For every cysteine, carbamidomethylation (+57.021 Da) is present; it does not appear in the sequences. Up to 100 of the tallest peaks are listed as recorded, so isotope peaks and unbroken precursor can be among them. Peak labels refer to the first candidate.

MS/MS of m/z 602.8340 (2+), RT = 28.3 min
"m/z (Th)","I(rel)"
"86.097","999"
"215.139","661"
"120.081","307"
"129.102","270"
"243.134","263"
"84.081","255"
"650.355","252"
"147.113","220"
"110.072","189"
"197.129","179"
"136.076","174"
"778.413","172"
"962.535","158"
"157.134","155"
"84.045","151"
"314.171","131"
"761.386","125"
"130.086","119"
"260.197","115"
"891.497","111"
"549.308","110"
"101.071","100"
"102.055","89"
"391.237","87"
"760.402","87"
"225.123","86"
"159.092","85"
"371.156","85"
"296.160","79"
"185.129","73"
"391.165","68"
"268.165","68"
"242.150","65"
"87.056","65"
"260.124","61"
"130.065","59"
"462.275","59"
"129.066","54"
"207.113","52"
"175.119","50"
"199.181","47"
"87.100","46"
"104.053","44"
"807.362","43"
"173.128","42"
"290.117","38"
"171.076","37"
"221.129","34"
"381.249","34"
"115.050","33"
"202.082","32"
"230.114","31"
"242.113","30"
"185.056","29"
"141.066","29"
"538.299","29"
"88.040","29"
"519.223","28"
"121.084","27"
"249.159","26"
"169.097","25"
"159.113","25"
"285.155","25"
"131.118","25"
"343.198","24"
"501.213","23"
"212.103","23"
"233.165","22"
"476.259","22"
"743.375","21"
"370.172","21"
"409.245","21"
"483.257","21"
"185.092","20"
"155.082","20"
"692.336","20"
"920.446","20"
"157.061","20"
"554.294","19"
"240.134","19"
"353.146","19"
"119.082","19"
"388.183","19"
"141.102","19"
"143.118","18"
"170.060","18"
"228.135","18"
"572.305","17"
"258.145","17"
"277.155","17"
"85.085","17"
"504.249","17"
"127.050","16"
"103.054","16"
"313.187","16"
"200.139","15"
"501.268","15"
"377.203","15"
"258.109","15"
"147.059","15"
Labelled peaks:
147.113,y1
260.197,y2
391.237,y3
462.275,y4
549.308,y5
650.355,y6
778.413,y7
891.497,y8
962.535,y9
243.134,b2
314.171,b3
129.102,y1-18
130.086,y1-17
760.402,y7-18
761.386,y7-17
225.123,b2-18
296.160,b3-18
409.245,b4-18
102.055,a1
215.139,a2
157.134,int(LA-28)
185.129,int(LA)
212.103,int(QT-18)
230.114,int(QT)
242.113,int(TSA-18)
242.150,int(LQ)
260.124,int(TSA)
290.117,int(SAM)
313.187,int(ALQ)
343.198,int(LQT)
388.183,int(QTSA)
391.165,int(TSAM)
84.045,Imm-E-18
84.081,Imm-K-17
86.097,Imm-L/I
101.071,Imm-Q
104.053,Imm-M
85.085,Imm-K-17 iso1
87.100,Imm-L/I iso1
Peptide call: ELALQTSAMIK (99%)
Modified residues: none
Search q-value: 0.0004
Source protein: RNA helicase (PF3D7_0320800, O97285)
Residues: 139-149

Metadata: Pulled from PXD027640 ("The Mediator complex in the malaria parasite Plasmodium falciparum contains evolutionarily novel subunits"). Species: Plasmodium falciparum 3D7. Conditions of this sample: strain: 3D7; genotype: PfMed31 HA-tagged; treatment: bait: PfMed31-HA. Protein cleavage by trypsin. The mass spectrometer was Q Exactive.